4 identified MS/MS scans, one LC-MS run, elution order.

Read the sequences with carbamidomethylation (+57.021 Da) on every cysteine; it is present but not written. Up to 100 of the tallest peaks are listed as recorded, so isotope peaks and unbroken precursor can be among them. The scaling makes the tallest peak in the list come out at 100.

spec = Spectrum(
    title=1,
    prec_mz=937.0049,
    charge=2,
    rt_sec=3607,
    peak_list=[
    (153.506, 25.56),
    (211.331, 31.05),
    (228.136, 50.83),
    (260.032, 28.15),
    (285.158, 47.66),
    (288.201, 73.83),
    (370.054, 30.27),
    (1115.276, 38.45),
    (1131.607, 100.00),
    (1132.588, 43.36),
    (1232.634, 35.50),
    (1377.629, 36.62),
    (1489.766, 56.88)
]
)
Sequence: VQGVSGLTPISLGSSSDLR (highly likely, 90%)
Calculated monoisotopic mass: 1871.9953 Da
Matched intensity: 61%
What each peak is:
  228.136 b2
  285.158 b3
  288.201 y2
  1131.607 y11
  1232.634 y12
  1489.766 y15

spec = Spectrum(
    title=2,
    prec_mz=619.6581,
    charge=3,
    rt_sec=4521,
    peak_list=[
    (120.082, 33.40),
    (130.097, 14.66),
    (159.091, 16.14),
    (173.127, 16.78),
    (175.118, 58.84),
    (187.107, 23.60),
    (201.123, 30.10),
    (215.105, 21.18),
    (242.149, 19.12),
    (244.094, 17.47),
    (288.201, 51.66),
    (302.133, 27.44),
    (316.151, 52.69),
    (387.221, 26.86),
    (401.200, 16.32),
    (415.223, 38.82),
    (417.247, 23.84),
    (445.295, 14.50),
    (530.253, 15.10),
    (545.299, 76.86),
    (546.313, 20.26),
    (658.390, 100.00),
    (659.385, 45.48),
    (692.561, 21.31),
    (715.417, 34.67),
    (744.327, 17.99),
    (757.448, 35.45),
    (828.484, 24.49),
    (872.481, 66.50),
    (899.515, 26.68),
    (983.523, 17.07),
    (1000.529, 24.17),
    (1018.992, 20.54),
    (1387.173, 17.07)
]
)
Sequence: LSDVVDDLQDVIQEIR (almost certain, 99%)
Calculated monoisotopic mass: 1855.9527 Da
Matched intensity: 67%
What each peak is:
  173.127 a2
  175.118 y1
  201.123 b2
  242.149 int(LQ)
  244.094 int(QD)
  288.201 y2
  302.133 int(SDV)
  316.151 b3
  387.221 a4
  401.200 int(SDVV)
  415.223 b4
  417.247 y3
  545.299 y4
  658.390 y5
  744.327 b7
  757.448 y6
  872.481 y7
  983.523 y8-NH3
  1000.529 y8

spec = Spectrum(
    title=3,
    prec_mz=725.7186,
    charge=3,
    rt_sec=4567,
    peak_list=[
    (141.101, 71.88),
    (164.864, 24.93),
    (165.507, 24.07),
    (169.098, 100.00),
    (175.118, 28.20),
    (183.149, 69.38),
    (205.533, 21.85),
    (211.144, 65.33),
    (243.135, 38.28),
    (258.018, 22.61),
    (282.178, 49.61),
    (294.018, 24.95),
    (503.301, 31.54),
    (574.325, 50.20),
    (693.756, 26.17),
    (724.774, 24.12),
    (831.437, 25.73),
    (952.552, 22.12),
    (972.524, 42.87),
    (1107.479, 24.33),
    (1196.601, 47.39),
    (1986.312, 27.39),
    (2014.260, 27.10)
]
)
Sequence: APLLELDVQNEEHLASLAGR (highly likely, 90%)
Calculated monoisotopic mass: 2174.1331 Da
Matched intensity: 67%
What each peak is:
  141.101 a2
  169.098 b2
  175.118 y1
  183.149 int(PL-CO)
  211.144 int(PL)
  243.135 int(LE)
  282.178 b3
  503.301 y5
  574.325 y6
  972.524 b18++
  1196.601 y11

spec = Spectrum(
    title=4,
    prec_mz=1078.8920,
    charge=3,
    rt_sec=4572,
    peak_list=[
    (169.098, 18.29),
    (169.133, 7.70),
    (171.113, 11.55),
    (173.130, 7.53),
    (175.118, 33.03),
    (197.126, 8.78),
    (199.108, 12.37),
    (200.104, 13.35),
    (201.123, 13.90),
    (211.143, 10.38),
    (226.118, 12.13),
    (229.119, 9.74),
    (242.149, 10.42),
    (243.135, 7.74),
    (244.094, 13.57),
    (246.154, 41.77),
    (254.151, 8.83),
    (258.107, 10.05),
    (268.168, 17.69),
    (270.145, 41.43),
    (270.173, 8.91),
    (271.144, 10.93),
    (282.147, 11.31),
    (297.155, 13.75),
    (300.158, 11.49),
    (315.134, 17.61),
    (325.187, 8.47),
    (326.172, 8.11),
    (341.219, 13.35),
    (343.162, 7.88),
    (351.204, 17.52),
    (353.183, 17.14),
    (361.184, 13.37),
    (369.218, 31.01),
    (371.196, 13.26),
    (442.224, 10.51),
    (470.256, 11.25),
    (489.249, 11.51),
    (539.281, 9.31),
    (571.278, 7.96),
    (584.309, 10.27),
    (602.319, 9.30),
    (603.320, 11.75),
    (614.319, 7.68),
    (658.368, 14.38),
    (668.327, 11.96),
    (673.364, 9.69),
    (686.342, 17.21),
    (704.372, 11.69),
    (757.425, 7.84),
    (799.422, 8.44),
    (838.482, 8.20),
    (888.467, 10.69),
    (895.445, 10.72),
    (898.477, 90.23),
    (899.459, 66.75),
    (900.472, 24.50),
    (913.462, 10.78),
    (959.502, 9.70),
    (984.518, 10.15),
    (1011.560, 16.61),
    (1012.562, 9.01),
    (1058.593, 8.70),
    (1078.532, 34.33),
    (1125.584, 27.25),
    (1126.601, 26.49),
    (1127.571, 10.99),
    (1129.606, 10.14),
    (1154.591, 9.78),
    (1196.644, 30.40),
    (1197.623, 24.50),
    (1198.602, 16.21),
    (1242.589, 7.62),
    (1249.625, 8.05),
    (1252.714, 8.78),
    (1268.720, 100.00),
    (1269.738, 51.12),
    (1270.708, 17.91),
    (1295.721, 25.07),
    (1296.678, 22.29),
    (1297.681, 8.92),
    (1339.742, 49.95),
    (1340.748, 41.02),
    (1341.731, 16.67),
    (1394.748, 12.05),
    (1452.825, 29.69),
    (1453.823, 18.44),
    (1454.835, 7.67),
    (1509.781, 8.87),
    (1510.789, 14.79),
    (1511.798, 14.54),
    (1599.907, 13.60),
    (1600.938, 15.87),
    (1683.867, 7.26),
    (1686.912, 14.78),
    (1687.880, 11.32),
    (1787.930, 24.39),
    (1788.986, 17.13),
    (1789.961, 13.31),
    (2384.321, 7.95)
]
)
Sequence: EVAAAQETLAQELTAAQDVVANLPQALQDAR (almost certain, 99%)
Calculated monoisotopic mass: 3233.6528 Da
Matched intensity: 31%
What each peak is:
  175.118 y1
  201.123 a2
  229.119 b2
  242.149 int(VAA)
  246.154 y2
  282.147 b3-H2O
  297.155 int(PQA)
  300.158 b3
  325.187 int(NLP)
  343.162 int(QDV)
  353.183 b4-H2O
  361.184 y3
  371.196 b4
  442.224 b5
  489.249 y4
  584.309 y5-H2O
  602.319 y5
  673.364 y6
  895.445 b9-H2O
  898.477 y8
  913.462 b9
  984.518 b10
  1011.560 y9
  1012.562 y9 iso1
  1125.584 y10
  1196.644 y11
  1295.721 y12
  1394.748 y13
  1509.781 y14
  1510.789 y14 iso1
  1511.798 y14 iso2

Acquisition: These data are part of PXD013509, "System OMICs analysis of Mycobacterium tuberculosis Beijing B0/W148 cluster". Source organism: Mycobacterium tuberculosis. Cells grown statically in Middlebrook 7H9 with OADC, bead-beating lysis, SDS/DTT, 1D SDS-PAGE, in-gel trypsin digestion (fractionated or total load), C18 cleanup; nano-LC C18 with Q Exactive HF, data-dependent top-25 HCD. Experimental condition: material: cells; medium: Middlebrook 7H9 with OADC; extract: whole-cell lysate, in-gel trypsin digest. Proteins were digested with trypsin.